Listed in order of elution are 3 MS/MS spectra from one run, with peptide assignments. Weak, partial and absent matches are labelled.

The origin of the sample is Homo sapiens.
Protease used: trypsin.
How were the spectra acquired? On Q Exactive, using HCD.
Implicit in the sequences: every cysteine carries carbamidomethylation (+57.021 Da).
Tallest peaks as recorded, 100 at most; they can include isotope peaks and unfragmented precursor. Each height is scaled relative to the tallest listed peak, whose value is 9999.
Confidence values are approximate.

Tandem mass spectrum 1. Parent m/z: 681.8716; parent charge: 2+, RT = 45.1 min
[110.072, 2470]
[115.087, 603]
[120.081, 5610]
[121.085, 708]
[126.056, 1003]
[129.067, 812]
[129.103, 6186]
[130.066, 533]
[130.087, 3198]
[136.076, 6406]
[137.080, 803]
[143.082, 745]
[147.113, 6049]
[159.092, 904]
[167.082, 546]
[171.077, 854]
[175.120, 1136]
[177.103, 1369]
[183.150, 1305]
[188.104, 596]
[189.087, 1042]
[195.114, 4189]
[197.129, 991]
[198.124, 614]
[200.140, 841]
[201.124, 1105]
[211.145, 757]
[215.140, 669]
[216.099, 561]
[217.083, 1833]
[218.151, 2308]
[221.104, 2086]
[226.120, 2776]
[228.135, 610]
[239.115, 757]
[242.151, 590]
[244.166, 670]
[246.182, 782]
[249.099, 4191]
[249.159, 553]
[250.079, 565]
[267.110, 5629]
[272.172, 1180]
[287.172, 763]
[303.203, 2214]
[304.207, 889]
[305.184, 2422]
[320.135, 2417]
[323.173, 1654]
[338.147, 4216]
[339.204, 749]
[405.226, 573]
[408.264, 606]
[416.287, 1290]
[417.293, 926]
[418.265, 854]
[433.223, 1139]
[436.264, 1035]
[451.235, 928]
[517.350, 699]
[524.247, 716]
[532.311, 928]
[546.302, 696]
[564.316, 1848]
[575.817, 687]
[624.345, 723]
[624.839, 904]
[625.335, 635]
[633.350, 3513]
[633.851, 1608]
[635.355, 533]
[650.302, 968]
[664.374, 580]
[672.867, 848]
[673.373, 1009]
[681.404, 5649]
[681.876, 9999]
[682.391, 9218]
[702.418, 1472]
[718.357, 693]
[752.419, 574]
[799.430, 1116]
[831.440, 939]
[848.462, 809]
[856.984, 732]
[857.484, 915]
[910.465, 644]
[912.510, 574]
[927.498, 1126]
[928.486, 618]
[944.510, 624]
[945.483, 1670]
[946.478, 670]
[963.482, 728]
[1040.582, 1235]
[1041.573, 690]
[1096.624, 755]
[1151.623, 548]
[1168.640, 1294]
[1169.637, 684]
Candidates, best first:
  PPQLQN(-nh3)GLNLSAK, probability 0.75
Explained peaks:
129.103  y1-H2O
130.087  y1-NH3
147.113  y1
177.103  b2-H2O
195.114  b2
200.140  y2-H2O
201.124  y2-NH3
218.151  y2
287.172  y3-H2O
305.184  y3
323.173  b3
339.204  int(PQL)
418.265  y4
532.311  y5
546.302  b5-H2O
564.316  b5
575.817  y11-H2O++
624.345  y12-H2O++
624.839  y12-NH3++
633.350  y12++
633.851  y12++ 13C
672.867  prec-H2O++
673.373  prec-H2O++ 13C
681.876  prec++
702.418  y7
718.357  b7
799.430  y8
831.440  b8
910.465  y9-NH3
927.498  y9
945.483  b9
946.478  b9 13C
1040.582  y10
1168.640  y11
1169.637  y11 13C

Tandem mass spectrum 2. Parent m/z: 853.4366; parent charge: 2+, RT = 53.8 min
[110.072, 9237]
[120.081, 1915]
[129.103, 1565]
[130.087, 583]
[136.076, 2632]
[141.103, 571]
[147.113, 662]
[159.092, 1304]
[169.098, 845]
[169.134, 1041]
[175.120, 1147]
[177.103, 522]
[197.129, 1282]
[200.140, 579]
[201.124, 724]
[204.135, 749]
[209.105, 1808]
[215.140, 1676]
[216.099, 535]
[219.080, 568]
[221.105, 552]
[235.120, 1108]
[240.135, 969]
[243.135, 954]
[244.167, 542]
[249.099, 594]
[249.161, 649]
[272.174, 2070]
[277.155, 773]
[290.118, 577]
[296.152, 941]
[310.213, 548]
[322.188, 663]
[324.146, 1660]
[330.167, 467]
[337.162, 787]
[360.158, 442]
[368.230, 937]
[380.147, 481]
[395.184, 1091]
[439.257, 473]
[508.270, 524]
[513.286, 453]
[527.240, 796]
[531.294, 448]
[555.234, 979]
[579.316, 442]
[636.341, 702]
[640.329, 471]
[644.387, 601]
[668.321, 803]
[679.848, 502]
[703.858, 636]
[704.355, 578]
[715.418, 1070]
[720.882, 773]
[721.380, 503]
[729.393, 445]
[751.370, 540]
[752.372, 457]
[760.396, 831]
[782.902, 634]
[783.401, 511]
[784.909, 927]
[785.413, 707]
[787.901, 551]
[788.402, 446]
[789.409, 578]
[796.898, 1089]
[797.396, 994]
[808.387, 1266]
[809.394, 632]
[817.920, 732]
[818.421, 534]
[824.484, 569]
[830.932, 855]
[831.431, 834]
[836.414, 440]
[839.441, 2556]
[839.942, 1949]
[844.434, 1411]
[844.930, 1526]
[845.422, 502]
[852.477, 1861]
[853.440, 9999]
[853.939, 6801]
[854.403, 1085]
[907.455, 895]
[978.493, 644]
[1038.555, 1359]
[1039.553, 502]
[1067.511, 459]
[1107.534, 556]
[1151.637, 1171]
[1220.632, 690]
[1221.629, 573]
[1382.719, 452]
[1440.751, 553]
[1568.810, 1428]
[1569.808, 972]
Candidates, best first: not identified

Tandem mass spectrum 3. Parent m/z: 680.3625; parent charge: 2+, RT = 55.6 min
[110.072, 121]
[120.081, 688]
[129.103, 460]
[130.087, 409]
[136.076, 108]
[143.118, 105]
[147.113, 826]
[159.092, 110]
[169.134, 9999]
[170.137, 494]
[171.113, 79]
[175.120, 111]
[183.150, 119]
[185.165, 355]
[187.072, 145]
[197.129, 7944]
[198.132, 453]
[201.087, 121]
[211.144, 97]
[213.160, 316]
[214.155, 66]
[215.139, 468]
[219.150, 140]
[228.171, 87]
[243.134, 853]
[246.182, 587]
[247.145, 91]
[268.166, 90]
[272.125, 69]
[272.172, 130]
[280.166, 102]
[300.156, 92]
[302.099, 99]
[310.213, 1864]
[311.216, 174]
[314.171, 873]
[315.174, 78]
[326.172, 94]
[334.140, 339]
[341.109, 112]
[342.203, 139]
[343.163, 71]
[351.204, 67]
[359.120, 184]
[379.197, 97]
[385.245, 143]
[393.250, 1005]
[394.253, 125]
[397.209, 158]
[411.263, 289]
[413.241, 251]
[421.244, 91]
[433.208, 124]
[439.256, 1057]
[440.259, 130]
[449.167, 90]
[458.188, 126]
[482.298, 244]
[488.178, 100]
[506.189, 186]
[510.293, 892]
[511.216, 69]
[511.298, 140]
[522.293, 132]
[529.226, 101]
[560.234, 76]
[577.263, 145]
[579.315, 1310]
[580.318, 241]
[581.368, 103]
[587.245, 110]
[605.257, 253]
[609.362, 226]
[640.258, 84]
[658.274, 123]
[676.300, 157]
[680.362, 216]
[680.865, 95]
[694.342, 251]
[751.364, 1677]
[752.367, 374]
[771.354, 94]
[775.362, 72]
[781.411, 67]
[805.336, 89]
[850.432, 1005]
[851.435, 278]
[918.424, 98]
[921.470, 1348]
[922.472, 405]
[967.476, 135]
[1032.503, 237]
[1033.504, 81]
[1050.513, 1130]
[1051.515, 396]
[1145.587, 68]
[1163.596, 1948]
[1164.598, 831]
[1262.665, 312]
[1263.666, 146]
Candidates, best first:
  PVLEAVGDGEFVK, probability 0.99
Explained intensity: 93%; Cleavages seen: 12 of 12; Source protein: Phosphoenolpyruvate carboxykinase, cytosolic [GTP] (PCK1, P35558); Residues whose order the peaks leave open: none
Explained peaks:
120.081  imm F
129.103  y1-H2O
130.087  y1-NH3
143.118  int(AV-CO)
147.113  y1
169.134  a2
170.137  a2 13C
171.113  int(AV)
185.165  int(VL-CO)
187.072  int(GE)
197.129  b2
198.132  b2 13C
201.087  int(EA)
213.160  int(VL)
215.139  int(LE-CO)
219.150  int(FV-CO)
228.171  y2-H2O
243.134  int(LE)
246.182  y2
247.145  int(FV)
272.125  int(VGD)
300.156  int(EAV)
302.099  int(DGE)
310.213  b3
311.216  b3 13C
314.171  int(LEA)
315.174  int(LEA) 13C
334.140  int(GEF)
342.203  int(VLE)
343.163  int(AVGD)
359.120  int(GDGE)
393.250  y3
394.253  y3 13C
411.263  a4
413.241  int(VLEA)
421.244  b4-H2O
433.208  int(GEFV)
439.256  b4
440.259  b4 13C
449.167  int(DGEF)
482.298  a5
510.293  b5
511.298  b5 13C
522.293  y4
579.315  y5
580.318  y5 13C
581.368  a6
609.362  b6
680.362  prec++
680.865  prec++ 13C
694.342  y6
751.364  y7
752.367  y7 13C
781.411  b8
850.432  y8
851.435  y8 13C
921.470  y9
922.472  y9 13C
967.476  b10
1032.503  y10-H2O
1033.504  y10-H2O 13C
1050.513  y10
1051.515  y10 13C
1145.587  y11-H2O
1163.596  y11
1164.598  y11 13C
1262.665  y12
1263.666  y12 13C